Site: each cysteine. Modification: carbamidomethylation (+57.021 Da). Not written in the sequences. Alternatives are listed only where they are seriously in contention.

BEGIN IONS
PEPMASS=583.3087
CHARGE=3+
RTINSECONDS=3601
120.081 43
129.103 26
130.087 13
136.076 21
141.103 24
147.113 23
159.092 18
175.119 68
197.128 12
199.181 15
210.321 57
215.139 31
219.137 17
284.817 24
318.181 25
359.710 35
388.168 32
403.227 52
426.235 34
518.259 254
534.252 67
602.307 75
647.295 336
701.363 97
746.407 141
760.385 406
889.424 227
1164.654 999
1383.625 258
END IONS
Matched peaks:
* 120.081 = F immonium
* 175.119 = y1
* 403.227 = y3
* 518.259 = y4
* 534.252 = b4
* 647.295 = y5
* 746.407 = b6
* 760.385 = y6
* 889.424 = y7
Shortlist:
1. FEKEVILELEDVER: almost certain, 99%
Mods: none
Calculated mass: 1746.9040 Da
Precursor error: +0.2 ppm
Backbone bonds with an ion: 8 of 13
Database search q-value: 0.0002
Protein's organism: Chlamydomonas reinhardtii
Precursor neutral mass: 1746.904 Da
Order not fixed by the main ion series: F1-E4, V5-I6, V12-E13

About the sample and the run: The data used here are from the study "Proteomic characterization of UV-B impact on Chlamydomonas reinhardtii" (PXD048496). The sample material stems from Chlamydomonas reinhardtii. Proteolytic enzyme: trypsin. The experiment used Q Exactive HF as its mass spectrometer.